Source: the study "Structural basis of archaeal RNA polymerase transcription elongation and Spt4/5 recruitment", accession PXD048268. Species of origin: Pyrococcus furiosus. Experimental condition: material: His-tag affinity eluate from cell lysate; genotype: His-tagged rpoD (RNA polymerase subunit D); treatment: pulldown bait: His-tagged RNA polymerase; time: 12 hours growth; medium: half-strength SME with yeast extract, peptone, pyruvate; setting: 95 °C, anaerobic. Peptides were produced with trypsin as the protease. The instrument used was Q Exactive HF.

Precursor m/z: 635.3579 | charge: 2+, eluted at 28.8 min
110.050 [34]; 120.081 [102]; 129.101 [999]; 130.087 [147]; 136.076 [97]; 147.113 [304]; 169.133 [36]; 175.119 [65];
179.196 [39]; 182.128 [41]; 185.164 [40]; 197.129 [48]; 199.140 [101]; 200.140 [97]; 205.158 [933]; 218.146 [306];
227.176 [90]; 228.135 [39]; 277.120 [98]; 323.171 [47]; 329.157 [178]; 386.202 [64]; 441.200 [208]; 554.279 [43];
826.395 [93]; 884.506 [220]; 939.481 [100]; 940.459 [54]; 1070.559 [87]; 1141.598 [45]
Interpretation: KAGEPVEDLLAK [99%]
PTMs: none; Molecular formula: C56H96N14O19; Error: +2.9 ppm; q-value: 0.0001; Protein: Serine--tRNA ligase (serS, Q8U1K2); Protein positions: 66-77; Protein's organism: Pyrococcus furiosus; Neutral mass: 1268.701 Da; Order taken from the database: G3-E4, P5-D8
Ion assignments: y1 147.113; y2 218.146; y8 884.506; y10 1070.559; y11 1141.598; b2 200.140; b4 386.202; b8 826.395; b9 939.481; y1-H2O 129.101; y1-NH3 130.087; b2-H2O 182.128; int. PVED 441.200; int. PVEDL 554.279